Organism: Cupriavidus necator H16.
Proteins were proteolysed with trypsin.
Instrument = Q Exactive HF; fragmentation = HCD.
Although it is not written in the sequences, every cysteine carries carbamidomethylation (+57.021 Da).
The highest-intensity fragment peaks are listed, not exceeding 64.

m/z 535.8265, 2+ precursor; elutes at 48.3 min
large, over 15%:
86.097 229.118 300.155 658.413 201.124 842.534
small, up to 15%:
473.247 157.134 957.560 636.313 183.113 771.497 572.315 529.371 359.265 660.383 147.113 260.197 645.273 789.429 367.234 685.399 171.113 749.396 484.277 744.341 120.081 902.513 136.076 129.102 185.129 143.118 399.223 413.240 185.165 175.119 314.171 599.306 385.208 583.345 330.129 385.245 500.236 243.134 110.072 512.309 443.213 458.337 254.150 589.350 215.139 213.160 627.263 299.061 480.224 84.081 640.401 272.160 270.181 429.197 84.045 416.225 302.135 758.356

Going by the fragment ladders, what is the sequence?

Neutral precursor mass: 1069.638 Da, from m/z 535.8265 at charge 2+.

y series from the C-terminal end, starting value H2O + H+ (19.018):
y1 147.113: +128.095 = K
y2 260.197: +113.084 = L/I
y3 359.265: +99.068 = V
y4 458.337: +99.072 = V
y5 529.371: +71.034 = A
y6 658.413: +129.042 = E
y7 771.497: +113.084 = L/I
y8 842.534: +71.037 = A
y9 957.560: +115.026 = D
Subtracting the last y ion from MH+: 113.09 = L/I

Here is the b series, read from the N-terminus and starting from a proton (1.007):
b2 229.118: +228.111 = a gap that fits D + L/I, or E + V, or M + P (order open)
b3 300.155: +71.037 = A
b4 413.240: +113.085 = L/I

The assignment is LDAIEAVVLK, and calculation gives its mass as 1069.638 Da. The masses do not tell L from I, so that choice is not read from the ladders.

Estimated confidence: very high
Peak annotations:
147.11 y1
260.20 y2
359.27 y3
458.34 y4
529.37 y5
658.41 y6
771.50 y7
842.53 y8
957.56 y9
229.12 b2
300.16 b3
413.24 b4
129.10 y1-H2O
640.40 y6-H2O
201.12 a2
272.16 a3
385.25 a4
143.12 internal-AV-CO
157.13 internal-AI-CO
171.11 internal-AV
185.13 internal-AI
185.17 internal-VL-CO
213.16 internal-VL
215.14 internal-IE-CO
243.13 internal-IE
270.18 internal-AVV
314.17 internal-AIE
385.21 internal-AIEA
399.22 internal-EAVV
429.20 internal-DAIE
84.05 imm E-H2O
84.08 imm K-NH3
86.10 imm L/I
Probably mixed in: VSDIDDVILVGGM[+15.9949]TR (3+, m/z 535.94): y1 175.12, b3 302.14, y4 480.22, y6 636.31, b6 645.27, b7 744.34, y7 749.40